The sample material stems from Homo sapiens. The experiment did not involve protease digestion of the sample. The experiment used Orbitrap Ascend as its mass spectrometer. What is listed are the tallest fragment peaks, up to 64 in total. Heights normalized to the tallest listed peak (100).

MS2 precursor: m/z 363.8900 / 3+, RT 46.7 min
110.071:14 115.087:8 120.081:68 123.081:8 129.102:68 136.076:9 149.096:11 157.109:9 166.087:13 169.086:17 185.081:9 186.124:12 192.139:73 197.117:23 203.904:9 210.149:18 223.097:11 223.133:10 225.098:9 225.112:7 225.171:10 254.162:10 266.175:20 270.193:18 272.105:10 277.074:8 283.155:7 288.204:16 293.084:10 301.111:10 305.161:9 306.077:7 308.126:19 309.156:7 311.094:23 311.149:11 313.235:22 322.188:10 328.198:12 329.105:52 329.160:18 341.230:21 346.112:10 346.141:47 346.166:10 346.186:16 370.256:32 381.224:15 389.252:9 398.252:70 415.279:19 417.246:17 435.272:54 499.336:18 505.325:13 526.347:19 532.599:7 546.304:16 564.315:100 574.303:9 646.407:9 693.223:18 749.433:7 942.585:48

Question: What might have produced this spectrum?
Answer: RLAGKELRF (0.99)

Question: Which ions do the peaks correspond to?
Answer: imm(F) = 120.081, y1 = 166.087, b2 = 270.193, y2-NH3 = 305.161, a3 = 313.235, y2 = 322.188, b6(2+) = 328.198, b3 = 341.230, a4 = 370.256, b4-NH3 = 381.224, b4 = 398.252, y3 = 435.272, b5 = 526.347, y4-H2O = 546.304, y4 = 564.315, y6 = 749.433

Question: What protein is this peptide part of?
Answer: LIX1-like protein (LIX1L, Q8IVB5), residues 306 to 314.

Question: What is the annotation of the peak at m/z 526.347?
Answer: m/z: 526.347 | Ion: b5 | Description: the first 5 residues (RLAGK), charge 1+

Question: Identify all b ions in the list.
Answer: b2, b3, b4, b5 and b6.

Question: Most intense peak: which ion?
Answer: Assignment for m/z 564.315: y4, i.e. the last 4 residues (ELRF), charge 1+.